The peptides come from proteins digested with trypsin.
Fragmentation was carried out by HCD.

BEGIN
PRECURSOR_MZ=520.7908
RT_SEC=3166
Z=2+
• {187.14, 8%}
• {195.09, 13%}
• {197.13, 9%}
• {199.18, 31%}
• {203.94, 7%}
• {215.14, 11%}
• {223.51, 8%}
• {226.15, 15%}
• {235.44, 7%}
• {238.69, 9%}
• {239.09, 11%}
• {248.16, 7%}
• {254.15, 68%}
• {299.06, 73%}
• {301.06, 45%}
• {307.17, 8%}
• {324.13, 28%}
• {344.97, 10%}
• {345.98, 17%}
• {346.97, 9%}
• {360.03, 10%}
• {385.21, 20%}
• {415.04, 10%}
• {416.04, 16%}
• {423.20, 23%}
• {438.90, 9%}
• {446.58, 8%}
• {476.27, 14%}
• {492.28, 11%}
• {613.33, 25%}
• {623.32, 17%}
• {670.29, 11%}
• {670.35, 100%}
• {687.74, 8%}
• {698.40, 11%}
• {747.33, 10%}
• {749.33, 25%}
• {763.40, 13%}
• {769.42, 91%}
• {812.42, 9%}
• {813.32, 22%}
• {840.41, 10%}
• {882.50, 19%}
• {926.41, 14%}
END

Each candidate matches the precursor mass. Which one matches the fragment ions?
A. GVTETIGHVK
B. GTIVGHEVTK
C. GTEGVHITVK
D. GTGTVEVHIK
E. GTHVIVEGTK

GTIVGHEVTK, choice B. Totals of matched b and y ions: 1 for A, 9 for B, 2 for C, 2 for D and 3 for E.

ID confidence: 99%
Interpreted peaks: 670.35 = y6+; 769.42 = y7+; 254.15 = b3-H2O+; 324.13 = GHE internal; 613.33 = y5+; 423.20 = VGHE internal; 385.21 = y7++; 882.50 = y8+; 476.27 = y4+; 195.09 = GH internal; 215.14 = TI internal; 492.28 = y9++; 197.13 = TI-H2O internal; 307.17 = y5++; 187.14 = TI-CO internal; 248.16 = y2+